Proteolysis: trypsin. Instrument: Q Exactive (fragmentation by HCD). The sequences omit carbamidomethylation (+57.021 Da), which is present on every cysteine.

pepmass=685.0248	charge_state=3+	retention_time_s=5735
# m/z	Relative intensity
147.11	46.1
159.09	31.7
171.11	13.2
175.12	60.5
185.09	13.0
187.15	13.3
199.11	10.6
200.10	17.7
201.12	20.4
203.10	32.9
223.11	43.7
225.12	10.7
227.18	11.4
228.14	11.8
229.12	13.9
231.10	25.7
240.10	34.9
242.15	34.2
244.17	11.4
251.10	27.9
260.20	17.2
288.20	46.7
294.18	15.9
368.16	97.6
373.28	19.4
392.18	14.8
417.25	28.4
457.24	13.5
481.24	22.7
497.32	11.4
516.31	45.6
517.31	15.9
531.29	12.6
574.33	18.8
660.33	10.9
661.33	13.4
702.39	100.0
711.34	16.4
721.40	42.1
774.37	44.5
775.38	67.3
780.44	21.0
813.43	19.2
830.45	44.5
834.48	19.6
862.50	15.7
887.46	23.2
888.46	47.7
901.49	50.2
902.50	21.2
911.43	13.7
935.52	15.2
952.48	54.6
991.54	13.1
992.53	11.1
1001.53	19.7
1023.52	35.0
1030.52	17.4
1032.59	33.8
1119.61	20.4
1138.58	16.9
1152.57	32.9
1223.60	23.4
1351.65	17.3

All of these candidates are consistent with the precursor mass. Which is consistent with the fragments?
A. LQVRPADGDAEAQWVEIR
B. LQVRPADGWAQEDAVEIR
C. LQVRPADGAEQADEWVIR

Which one? A, LQVRPADGDAEAQWVEIR.

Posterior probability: 0.90
Labelled peaks: W immonium = 159.09; y1 = 175.12; b2-NH3 = 225.12; b2 = 242.15; y2 = 288.20; y3 = 417.25; b4 = 497.32; y4 = 516.31; y5 = 702.39; b7 = 780.44; y6-NH3 = 813.43; y6 = 830.45; y7 = 901.49; b9 = 952.48; b10 = 1023.52; b11 = 1152.57; b12 = 1223.60; b13 = 1351.65